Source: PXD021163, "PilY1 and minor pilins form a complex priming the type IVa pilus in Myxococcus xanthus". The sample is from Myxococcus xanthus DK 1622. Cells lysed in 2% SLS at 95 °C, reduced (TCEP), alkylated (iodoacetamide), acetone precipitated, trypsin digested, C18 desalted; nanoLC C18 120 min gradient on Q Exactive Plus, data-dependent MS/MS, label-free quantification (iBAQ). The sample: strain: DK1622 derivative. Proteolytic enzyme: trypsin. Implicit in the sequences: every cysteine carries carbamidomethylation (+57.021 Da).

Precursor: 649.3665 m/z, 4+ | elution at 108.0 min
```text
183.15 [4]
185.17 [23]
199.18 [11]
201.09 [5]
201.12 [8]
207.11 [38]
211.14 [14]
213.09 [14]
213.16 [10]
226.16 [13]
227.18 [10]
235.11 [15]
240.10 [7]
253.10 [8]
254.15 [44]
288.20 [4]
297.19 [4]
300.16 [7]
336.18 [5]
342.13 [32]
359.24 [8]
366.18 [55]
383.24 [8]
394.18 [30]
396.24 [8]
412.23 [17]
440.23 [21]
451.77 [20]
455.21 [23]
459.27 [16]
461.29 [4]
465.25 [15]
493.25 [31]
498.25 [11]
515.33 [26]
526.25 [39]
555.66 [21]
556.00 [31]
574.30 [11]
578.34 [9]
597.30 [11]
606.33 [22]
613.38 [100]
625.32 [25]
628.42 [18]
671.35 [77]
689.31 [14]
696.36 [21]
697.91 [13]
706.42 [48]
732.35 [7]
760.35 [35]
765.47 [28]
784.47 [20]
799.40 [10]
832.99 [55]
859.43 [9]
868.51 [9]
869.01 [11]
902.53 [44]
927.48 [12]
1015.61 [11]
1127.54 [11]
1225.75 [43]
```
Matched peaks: y2 at 288.20 | y3 at 359.24 | y5 at 515.33 | y6 at 628.42 | y7 at 765.47 | y7^2 at 383.24 | y8 at 902.53 | y8^2 at 451.77 | y9 at 1015.61 | y11 at 1225.75 | y11^2 at 613.38 | y12^2 at 706.42 | y14^2 at 784.47 | y15^2 at 832.99 | y15^3 at 555.66 | y16^2 at 868.51 | b2 at 235.11 | b6 at 689.31 | b7 at 760.35 | b8 at 859.43 | y12-17^2 at 697.91 | a2 at 207.11 | PL-28 internal at 183.15 | LI-28 internal at 199.18 | PL internal at 211.14 | PD internal at 213.09 | LI internal at 227.18 | PGV internal at 254.15 | PDE internal at 342.13 | PGVW internal at 440.23 | PDEL internal at 455.21 | PLIH internal at 461.29 | PDELA internal at 526.25 | PDELAV internal at 625.32 | y15^3 13C at 556.00 | y16^2 13C at 869.01
Sequence: YAPDELAVAPGVWPLIHHLGVALR
How sure: probable, 90%
Alternatives: none in contention
PTMs: none
Molecular formula: C123H188N32O30
Theoretical neutral mass: 2593.4169 Da
Mass error: +7.7 ppm
Bonds covered: 15 of 23
Protein match: S-adenosyl-L-methionine: L-methionine S-methyltransferase (MXAN_1123, Q1DD90)
Residues: 701-724
Measured neutral mass: 2593.437 Da